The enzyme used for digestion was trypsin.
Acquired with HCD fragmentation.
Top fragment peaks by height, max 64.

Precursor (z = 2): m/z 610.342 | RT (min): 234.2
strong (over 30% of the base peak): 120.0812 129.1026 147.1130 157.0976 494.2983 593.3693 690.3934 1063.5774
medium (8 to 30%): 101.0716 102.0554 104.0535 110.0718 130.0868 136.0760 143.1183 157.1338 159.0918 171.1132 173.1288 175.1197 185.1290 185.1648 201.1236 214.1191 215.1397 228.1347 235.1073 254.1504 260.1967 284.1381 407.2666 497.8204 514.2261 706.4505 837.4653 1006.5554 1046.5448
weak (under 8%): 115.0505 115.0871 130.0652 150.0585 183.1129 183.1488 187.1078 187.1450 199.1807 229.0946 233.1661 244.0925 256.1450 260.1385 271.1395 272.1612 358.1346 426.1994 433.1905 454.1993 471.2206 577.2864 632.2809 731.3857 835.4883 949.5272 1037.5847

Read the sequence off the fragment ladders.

Neutral mass 1218.669 Da (precursor m/z 610.342, 2+).

y series, C-terminal residue first, counted from water plus a proton (19.018):
y1 147.1130: +128.0952 = K
y2 260.1967: +113.0837 = L/I
y3 407.2666: +147.0699 = F
y4 494.2983: +87.0317 = S
y5 593.3693: +99.0710 = V
y6 706.4505: +113.0812 = L/I
y7 835.4883: +129.0378 = E
y8 949.5272: +114.0389 = N
y9 1006.5554: +57.0282 = G
y10 1063.5774: +57.0220 = G
Difference between MH+ and the last y ion: 156.10 = maybe R, or G + V; order not shown

b-ion series, N-terminus onward, starting at 1.007 (a proton):
b? 157.0976: +156.0903 = maybe R, or G + V; order not shown
b? 214.1191: +57.0215 = G
b? 271.1395: +57.0204 = G
b? 514.2261: +243.0866 = maybe D + Q, or E + N, or G + W; order not shown

Together the steps give <156.0903>GGNELVSFLK, with each open stretch written as its mass. L is written for L/I.

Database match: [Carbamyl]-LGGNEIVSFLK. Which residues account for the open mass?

156.0903: [Carbamyl]-L, 156.090 by calculation
Its calculated mass is 1218.661 Da, and the precursor gives 1218.669.

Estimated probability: 99%
Peak annotations: imm. E 102.06, internal GG 115.05, imm. F 120.08, a1 129.10, y1-NH3 130.09, y1 147.11, b1 157.10, internal VS 187.11, b2 214.12, internal GGN 229.09, internal SF 235.11, internal NE 244.09, y2 260.20, b3 271.14, internal GGNE 358.13, y3 407.27, y4 494.30, b5 514.23, y5 593.37, y6 706.45, y7 835.49, y8 949.53, y9 1006.56, y10-NH3 1046.54, y10 1063.58